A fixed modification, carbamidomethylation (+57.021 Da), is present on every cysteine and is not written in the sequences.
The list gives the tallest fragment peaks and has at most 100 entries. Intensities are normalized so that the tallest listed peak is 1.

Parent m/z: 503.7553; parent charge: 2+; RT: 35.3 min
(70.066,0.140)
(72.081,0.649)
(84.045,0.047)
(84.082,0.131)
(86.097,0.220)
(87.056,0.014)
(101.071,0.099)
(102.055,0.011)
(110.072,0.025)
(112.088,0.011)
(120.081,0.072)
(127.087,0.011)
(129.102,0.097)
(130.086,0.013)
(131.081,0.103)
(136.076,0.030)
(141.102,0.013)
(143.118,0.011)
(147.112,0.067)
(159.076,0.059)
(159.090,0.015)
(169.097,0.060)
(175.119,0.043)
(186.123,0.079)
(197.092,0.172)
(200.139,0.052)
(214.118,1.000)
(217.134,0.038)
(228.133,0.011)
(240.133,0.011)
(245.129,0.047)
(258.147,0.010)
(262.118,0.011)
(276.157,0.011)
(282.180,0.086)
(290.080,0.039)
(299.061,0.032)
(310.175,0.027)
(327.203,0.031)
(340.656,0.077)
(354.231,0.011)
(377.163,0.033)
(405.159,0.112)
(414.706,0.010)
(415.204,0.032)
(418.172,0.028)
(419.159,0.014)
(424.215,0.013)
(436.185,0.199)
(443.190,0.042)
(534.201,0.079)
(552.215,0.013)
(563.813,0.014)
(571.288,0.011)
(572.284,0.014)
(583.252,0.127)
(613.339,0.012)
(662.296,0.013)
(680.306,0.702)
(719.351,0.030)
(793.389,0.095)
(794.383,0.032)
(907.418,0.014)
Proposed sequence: VNIPFCEK [0.99]
Molecular formula: C45H71N11O13S
Precursor error: +0.7 ppm
Intensity explained: 83%
Bond coverage: 6 of 7
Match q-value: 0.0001
Protein match: phosphoenolpyruvate carboxykinase (ATP) (TGGT1_289650, A0A125YIU7)
Position in protein: 224-231
Organism: Toxoplasma gondii
Observed mass: 1005.496 Da
Annotated peaks:
- 147.112: y_1
- 276.157: y_2
- 436.185: y_3
- 583.252: y_4
- 680.306: y_5
- 340.656: y_5++
- 793.389: y_6
- 214.118: b_2
- 327.203: b_3
- 129.102: y_1-H2O
- 130.086: y_1-NH3
- 258.147: y_2-H2O
- 418.172: y_3-H2O
- 419.159: y_3-NH3
- 662.296: y_5-H2O
- 197.092: b_2-NH3
- 310.175: b_3-NH3
- 186.123: a_2
- 200.139: internal NI-CO
- 217.134: internal PF-CO
- 228.133: internal NI
- 245.129: internal PF
- 290.080: internal CE
- 405.159: internal PFC
- 534.201: internal PFCE
- 70.066: Imm-P
- 72.081: Imm-V
- 84.045: Imm-E-H2O
- 84.082: Imm-K-NH3
- 86.097: Imm-L/I
- 87.056: Imm-N
- 102.055: Imm-E
- 120.081: Imm-F

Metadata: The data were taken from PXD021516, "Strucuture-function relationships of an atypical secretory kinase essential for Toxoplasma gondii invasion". Sample source (organism): Toxoplasma gondii GT1. RON4 immunoprecipitate run into SDS-PAGE gel, in-gel trypsin digestion, nanoLC (Easy nLC 1000, C18) on Q Exactive Plus Orbitrap. Proteins were proteolysed with trypsin. Instrument of acquisition: Q Exactive Plus.